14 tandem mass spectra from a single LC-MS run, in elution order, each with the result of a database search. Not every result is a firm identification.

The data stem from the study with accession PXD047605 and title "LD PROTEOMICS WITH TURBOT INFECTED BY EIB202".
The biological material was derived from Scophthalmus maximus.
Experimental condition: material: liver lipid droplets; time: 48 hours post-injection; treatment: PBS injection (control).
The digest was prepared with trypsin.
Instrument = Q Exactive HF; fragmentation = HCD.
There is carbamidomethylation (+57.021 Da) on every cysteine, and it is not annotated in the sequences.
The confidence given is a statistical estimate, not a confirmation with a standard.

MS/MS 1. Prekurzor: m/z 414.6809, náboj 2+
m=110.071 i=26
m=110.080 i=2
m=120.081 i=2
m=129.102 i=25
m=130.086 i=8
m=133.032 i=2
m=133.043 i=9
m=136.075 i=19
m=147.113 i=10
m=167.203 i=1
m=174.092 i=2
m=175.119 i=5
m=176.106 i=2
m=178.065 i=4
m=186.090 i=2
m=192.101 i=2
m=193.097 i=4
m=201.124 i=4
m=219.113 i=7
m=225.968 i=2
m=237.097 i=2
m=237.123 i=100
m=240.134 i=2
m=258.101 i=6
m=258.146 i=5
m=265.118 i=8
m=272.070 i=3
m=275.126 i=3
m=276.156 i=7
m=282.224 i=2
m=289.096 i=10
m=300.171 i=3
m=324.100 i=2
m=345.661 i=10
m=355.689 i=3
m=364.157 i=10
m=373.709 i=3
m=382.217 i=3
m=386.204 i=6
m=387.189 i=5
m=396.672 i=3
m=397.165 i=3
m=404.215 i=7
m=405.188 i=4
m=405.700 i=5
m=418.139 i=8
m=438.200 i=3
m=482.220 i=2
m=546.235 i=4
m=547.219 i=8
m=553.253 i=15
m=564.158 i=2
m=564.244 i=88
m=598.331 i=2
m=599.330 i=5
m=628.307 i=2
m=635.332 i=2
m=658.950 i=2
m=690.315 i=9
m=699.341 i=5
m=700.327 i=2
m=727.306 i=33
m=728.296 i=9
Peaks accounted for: 147.113: y1, 404.215: y4, 564.244: y5, 727.306: y6, 364.157: y6++, 265.118: b2, 129.102: y1-H2O, 130.086: y1-NH3, 201.124: y2-NH3, 258.146: y3-NH3, 386.204: y4-H2O, 387.189: y4-NH3, 546.235: y5-H2O, 547.219: y5-NH3, 237.123: a2, 324.100: int YC, 418.139: int CEGA, 133.043: imm(C(cam)), 136.075: imm(Y)
Matches:
1. TYCEGAK (75%)

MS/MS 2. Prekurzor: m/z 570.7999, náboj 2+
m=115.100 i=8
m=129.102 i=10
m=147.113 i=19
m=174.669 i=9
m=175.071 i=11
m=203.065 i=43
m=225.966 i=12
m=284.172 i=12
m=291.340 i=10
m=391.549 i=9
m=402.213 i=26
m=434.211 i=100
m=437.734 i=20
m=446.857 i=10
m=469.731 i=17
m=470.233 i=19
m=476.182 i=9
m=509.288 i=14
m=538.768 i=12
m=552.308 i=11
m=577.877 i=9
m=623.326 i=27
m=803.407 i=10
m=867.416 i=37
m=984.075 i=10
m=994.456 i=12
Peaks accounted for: no assignments
Matches: no reliable match

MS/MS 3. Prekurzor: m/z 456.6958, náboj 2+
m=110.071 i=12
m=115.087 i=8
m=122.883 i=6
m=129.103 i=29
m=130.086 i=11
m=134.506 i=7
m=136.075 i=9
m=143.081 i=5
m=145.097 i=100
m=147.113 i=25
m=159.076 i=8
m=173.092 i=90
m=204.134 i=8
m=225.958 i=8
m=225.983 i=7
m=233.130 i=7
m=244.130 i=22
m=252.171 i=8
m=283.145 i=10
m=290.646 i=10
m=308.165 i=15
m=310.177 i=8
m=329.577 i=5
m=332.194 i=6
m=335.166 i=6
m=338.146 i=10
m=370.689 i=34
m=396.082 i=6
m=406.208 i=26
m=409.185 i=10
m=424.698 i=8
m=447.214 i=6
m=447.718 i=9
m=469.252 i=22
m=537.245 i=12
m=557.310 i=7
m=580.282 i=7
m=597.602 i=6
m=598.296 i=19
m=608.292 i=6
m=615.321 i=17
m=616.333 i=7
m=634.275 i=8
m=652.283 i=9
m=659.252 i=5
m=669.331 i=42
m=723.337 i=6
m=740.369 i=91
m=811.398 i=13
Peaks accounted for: no assignments
Matches: no confident match

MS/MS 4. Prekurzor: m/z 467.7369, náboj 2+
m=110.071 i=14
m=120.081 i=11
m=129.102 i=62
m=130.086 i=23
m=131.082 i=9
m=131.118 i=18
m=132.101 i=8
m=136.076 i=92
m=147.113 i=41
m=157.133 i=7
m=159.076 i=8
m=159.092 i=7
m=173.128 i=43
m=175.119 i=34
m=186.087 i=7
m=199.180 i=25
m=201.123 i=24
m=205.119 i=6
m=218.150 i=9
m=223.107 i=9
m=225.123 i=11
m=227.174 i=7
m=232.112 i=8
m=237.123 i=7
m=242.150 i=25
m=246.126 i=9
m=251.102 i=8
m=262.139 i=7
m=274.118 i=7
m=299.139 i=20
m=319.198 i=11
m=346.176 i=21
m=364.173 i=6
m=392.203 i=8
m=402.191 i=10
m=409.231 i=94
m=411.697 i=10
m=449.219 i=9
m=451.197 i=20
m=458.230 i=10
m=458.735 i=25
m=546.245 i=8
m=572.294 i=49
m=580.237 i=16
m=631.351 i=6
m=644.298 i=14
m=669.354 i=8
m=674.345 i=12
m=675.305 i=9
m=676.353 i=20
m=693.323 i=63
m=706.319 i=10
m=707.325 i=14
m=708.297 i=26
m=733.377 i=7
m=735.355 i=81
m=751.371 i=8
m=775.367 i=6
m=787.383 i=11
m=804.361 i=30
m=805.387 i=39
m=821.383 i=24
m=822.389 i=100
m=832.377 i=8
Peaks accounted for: 147.113: y1, 451.197: y4, 580.237: y5, 693.323: y6, 821.383: y7, 242.150: b2, 129.102: y1-H2O, 130.086: y1-NH3, 804.361: y7-NH3, 402.191: y7-H2O++, 225.123: b2-NH3, 458.735: precursor-H2O++
Matches:
1. IQLESGCK (95%)
PTMs: only the fixed ones
Theoretical neutral mass: 933.4590 Da
Mass error: +0.3 ppm

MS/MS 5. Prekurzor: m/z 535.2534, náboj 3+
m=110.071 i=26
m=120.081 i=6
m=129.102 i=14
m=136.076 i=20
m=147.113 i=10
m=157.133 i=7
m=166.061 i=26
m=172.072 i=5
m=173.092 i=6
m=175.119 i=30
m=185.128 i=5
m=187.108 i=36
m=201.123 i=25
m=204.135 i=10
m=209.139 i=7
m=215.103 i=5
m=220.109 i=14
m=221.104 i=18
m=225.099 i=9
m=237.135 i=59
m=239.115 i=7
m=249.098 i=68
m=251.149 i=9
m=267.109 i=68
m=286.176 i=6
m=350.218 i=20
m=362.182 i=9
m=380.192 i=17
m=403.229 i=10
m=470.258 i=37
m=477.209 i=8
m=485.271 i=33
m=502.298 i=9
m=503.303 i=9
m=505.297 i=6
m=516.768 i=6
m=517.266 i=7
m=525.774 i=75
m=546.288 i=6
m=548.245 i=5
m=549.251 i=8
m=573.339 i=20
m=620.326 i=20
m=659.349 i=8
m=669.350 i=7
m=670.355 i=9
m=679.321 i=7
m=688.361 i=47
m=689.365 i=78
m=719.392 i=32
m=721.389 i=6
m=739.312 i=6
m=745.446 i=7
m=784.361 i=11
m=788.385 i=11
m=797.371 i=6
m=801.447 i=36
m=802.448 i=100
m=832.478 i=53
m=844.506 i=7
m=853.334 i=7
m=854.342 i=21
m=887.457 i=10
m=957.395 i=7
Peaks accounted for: 175.119: y1, 546.288: y4, 679.321: y11-H2O++, 201.123: a2
Matches:
1. DIENKDDEVEEIR (40%)
Further peaks fit a co-eluting peptide: EHIDAVLDR (2+), giving 267.109: b2, 380.192: b3, 403.229: y3, 502.298: y4, 573.339: y5, 688.361: y6, 801.447: y7

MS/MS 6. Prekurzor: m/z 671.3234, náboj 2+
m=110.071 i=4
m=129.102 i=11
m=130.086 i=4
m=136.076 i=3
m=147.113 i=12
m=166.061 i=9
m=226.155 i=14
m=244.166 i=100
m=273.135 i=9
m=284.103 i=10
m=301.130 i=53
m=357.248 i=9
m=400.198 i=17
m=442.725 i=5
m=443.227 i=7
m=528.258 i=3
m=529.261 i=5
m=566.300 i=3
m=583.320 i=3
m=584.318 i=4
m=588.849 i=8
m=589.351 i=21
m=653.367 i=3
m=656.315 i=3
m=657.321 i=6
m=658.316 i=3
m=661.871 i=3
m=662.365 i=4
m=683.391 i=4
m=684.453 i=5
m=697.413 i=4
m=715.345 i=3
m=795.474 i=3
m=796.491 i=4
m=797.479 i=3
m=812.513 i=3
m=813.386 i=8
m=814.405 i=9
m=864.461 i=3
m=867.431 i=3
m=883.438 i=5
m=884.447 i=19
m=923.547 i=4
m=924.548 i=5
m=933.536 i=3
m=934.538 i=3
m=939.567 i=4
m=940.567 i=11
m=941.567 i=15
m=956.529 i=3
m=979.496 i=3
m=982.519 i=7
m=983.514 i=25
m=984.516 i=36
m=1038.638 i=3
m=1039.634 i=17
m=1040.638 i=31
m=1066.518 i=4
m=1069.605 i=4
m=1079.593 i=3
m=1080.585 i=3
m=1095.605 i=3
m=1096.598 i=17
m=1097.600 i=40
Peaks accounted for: 864.461: y7, 979.496: y8, 1066.518: y9, 683.391: y6-H2O, 136.076: imm(Y)
Matches:
1. SSTSDYQVLADR (35%)
Further peaks fit a co-eluting peptide: YHVQQGVAVIPK (2+), giving 147.113: y1, 244.166: y2, 301.130: b2, 357.248: y3, 400.198: b3, 528.258: b4, 656.315: b5, 883.438: b8, 939.567: y9

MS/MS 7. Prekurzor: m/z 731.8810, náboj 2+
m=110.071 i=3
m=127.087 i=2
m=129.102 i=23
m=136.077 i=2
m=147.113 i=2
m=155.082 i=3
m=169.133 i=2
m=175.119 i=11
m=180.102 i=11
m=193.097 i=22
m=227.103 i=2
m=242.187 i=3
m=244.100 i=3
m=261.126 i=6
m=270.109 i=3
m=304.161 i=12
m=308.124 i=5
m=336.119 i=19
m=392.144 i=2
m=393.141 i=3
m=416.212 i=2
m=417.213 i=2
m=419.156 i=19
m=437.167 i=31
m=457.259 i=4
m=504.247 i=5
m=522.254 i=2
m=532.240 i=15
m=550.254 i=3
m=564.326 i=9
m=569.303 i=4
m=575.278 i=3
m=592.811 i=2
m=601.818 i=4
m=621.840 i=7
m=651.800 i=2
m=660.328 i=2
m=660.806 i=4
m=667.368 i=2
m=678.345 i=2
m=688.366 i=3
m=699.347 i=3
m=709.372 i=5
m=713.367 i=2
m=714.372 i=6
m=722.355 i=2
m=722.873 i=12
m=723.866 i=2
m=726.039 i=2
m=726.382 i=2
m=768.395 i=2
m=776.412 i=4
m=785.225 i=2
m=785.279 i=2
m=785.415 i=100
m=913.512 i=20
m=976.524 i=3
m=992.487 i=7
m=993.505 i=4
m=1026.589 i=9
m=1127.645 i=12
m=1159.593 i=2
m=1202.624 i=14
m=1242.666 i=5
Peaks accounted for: 147.113: y1, 776.412: y8, 976.524: y10, 1202.624: y12, 601.818: y12++, 261.126: b2, 129.102: y1-H2O, 592.811: y12-H2O++, 722.873: precursor-H2O++
Matches:
1. LM(ox)PETVAAGTVETK (30%)

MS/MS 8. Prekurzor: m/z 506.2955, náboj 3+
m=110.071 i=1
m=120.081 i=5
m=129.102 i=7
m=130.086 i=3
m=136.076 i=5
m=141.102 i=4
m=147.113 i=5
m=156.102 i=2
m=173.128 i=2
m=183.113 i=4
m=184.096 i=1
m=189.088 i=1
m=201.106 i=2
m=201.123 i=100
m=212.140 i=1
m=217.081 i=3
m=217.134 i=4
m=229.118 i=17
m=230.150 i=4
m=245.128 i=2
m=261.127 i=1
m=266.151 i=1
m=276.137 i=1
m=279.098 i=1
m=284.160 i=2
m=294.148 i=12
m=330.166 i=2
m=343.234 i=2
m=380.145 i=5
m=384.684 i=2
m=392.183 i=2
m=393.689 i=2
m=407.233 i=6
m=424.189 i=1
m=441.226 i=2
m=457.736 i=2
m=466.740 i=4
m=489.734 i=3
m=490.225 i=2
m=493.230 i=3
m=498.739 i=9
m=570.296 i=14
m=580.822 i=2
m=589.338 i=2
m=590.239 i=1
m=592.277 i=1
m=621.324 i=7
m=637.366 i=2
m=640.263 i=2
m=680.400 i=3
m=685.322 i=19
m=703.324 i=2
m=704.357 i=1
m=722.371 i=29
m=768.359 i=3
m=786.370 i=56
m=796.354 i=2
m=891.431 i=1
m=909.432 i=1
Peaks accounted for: no assignments
Matches: unassigned

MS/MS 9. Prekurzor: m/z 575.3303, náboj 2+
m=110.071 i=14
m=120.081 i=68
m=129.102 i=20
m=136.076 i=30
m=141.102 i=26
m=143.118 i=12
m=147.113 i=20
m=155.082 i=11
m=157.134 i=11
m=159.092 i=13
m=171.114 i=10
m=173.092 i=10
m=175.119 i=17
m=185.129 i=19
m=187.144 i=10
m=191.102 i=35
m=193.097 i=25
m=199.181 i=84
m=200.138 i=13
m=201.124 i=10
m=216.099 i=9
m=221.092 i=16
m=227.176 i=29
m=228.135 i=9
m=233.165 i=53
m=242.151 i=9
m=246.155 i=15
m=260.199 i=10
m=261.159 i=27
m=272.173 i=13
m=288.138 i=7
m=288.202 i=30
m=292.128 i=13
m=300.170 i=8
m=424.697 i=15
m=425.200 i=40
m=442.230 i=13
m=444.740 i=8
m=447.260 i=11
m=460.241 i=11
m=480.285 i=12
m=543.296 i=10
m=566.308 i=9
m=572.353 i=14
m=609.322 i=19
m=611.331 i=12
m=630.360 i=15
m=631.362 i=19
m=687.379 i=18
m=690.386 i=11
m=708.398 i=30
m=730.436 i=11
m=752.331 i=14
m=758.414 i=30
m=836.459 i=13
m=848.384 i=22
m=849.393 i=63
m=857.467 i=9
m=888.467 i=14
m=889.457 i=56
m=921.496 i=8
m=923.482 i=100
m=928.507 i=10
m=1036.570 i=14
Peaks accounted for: 147.113: y1, 260.199: y2, 480.285: y4, 609.322: y5, 708.398: y6, 836.459: y7, 923.482: y8, 1036.570: y9, 227.176: b2, 129.102: y1-H2O, 690.386: y6-H2O, 199.181: a2, 136.076: imm(Y)
Matches:
1. LLSQVEGYLK (99%)
PTMs: none
Theoretical neutral mass: 1148.6441 Da
Mass error: +1.7 ppm

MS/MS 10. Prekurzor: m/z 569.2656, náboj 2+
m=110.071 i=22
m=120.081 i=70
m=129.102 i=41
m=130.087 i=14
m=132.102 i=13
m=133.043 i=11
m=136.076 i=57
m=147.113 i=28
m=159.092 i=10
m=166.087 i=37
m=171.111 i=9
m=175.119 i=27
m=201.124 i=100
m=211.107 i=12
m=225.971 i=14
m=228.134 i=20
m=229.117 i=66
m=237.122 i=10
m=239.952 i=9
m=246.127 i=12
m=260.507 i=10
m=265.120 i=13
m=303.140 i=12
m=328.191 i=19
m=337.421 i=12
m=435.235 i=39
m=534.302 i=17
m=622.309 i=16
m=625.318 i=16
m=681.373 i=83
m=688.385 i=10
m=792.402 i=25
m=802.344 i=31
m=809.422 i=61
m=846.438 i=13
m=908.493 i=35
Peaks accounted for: no assignments
Matches: unknown

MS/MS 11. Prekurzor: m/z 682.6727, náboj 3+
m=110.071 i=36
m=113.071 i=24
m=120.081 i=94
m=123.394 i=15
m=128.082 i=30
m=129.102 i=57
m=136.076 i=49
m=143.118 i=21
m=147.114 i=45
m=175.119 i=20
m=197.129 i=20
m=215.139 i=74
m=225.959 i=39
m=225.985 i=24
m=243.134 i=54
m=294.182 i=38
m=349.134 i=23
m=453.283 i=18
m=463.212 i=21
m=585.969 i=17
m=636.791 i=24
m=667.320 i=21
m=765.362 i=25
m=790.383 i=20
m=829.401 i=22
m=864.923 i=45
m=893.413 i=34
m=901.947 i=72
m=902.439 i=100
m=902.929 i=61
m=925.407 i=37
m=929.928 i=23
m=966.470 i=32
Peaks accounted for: no assignments
Matches: none found

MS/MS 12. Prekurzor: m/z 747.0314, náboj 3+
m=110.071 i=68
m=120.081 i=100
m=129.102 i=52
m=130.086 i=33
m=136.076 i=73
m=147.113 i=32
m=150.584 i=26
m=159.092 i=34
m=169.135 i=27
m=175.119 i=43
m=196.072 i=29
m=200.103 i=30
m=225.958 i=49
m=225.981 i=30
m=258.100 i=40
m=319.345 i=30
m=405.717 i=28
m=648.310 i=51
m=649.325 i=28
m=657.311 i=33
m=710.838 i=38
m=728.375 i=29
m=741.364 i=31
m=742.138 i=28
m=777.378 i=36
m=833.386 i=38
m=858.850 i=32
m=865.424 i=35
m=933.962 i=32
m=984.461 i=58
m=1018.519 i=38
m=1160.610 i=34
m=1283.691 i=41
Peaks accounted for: no assignments
Matches: none found

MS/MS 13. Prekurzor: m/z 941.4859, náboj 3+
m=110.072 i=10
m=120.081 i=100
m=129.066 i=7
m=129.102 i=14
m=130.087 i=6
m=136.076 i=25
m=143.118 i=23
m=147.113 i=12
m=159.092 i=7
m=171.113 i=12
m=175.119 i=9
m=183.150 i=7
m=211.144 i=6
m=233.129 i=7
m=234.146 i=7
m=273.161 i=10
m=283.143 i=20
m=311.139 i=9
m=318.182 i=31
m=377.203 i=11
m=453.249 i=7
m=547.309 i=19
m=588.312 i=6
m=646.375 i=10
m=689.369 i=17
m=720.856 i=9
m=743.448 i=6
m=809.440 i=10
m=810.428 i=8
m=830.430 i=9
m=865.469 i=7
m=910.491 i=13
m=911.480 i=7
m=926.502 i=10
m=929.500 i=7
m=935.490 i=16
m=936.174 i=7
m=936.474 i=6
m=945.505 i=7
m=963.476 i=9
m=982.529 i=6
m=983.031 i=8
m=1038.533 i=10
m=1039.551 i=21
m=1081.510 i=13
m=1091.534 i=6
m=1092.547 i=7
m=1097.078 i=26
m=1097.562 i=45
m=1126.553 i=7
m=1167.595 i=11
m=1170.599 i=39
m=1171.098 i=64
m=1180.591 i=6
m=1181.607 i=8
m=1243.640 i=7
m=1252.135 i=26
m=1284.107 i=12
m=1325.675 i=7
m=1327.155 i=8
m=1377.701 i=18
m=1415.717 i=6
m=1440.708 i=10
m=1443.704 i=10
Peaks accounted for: no assignments
Matches: unidentified
Some peaks fit a peptide that may have been co-isolated: GLFYFDNSFRPVPLEQTYVGITEK (3+), giving 147.113: y1, 171.113: b2, 318.182: b3, 377.203: y3, 547.309: y5, 646.375: y6, 809.440: y7, 910.491: y8, 1167.595: y10, 1443.704: b12

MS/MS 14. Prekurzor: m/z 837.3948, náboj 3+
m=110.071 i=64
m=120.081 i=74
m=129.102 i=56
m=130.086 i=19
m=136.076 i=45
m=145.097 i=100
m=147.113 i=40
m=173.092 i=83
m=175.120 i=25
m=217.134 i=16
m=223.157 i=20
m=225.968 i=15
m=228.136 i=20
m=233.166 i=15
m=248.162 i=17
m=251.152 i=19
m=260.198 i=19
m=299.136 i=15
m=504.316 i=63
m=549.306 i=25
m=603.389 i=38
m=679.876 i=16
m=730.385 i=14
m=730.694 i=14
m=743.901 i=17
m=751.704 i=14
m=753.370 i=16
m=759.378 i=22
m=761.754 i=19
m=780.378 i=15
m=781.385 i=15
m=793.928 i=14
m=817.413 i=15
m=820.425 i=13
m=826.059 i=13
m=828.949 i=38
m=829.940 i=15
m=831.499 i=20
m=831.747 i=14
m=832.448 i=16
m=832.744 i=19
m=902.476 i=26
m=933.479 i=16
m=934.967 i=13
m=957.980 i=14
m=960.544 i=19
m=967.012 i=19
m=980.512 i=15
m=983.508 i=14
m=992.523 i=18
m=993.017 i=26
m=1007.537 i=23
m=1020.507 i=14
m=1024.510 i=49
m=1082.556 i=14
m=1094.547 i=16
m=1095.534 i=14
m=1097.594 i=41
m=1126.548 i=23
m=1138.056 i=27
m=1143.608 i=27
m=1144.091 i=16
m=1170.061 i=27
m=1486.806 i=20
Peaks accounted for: no assignments
Matches: no confident match